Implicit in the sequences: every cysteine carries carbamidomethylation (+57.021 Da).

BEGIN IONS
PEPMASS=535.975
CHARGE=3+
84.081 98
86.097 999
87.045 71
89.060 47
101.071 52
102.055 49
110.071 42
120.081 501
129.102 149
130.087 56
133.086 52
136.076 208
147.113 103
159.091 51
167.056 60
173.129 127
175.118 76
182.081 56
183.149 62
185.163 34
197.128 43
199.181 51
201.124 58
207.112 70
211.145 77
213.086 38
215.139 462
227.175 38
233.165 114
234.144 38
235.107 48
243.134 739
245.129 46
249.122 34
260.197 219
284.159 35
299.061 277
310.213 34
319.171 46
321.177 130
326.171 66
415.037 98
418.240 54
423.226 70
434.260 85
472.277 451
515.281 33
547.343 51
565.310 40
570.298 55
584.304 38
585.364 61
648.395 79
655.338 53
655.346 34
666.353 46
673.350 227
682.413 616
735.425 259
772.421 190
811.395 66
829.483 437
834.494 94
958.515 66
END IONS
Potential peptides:
1. KTDGISAVVSTLLSSK | 99%
Elemental formula: C69H124N18O25 | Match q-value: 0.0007 | Order not fixed by the main ion series: K1-I5, S6-A7
What each peak is: 84.081 is K-NH3 immonium, 86.097 is L/I immonium, 129.102 is y1-H2O, 130.087 is y1-NH3, 147.113 is y1, 234.144 is y2, 321.177 is y3, 434.260 is y4, 515.281 is b5, 547.343 is y5, 584.304 is b6-H2O, 648.395 is y6, 655.338 is b7-H2O, 673.350 is b7, 735.425 is y7, 772.421 is b8, 834.494 is y8, 958.515 is b10

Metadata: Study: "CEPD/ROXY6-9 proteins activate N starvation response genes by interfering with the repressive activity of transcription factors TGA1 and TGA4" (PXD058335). The sample material stems from Arabidopsis thaliana. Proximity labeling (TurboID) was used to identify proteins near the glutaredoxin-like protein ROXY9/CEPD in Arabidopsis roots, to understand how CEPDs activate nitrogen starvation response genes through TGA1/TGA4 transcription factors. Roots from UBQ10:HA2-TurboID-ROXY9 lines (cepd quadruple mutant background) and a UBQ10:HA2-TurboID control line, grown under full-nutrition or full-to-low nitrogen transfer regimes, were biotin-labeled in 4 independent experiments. Sample details: strain: Col-0; material: root; treatment: biotin 150 µM, 1 h; extract: streptavidin pull-down of biotinylated proteins. The digestion used trypsin. The instrument was Q Exactive HF. Fragments with a clear isotope pattern were recalculated as singly charged ions.